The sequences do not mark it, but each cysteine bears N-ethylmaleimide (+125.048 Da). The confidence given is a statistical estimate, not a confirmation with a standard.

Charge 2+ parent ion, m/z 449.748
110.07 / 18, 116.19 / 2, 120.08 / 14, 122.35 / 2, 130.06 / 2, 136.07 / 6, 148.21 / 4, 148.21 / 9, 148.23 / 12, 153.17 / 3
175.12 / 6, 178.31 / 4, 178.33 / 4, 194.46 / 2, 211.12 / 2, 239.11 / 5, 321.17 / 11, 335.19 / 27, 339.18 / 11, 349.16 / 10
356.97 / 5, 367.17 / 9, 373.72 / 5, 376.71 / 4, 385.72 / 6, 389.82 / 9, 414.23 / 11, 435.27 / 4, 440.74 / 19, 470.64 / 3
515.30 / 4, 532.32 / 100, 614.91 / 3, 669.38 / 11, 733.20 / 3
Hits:
* AGTHPLFR - secure
Monoisotopic mass: 897.4821 Da
Explained intensity: 74%
Observed mass: 897.481 Da
Termini: one end was not made by the enzyme
Order not shown by the fragments: L6-F7
Annotation:
m/z 175.12: y(1)
m/z 435.27: y(3)
m/z 532.32: y(4)
m/z 669.38: y(5)
m/z 335.19: y(5)++
m/z 385.72: y(6)++
m/z 414.23: y(7)++
m/z 367.17: b(4)
m/z 515.30: y(4)-NH3
m/z 376.71: y(6)-H2O++
m/z 349.16: b(4)-H2O
m/z 339.18: a(4)
m/z 440.74: prec-H2O++
m/z 211.12: int. TH-CO
m/z 239.11: int. TH
m/z 110.07: immonium H
m/z 120.08: immonium F

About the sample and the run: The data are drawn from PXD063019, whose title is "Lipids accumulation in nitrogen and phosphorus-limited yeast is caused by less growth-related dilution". Species in the dataset: Yarrowia lipolytica and Rhodotorula toruloides. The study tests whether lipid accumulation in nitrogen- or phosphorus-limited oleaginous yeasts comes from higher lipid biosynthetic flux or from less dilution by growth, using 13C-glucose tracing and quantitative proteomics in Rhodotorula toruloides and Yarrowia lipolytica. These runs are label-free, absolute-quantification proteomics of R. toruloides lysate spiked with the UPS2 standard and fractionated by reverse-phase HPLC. The sample: strain: IFO0880; material: cells; method: label-free data-dependent acquisition, Orbitrap Fusion Lumos. Protease used: trypsin. The fragmentation method was HCD.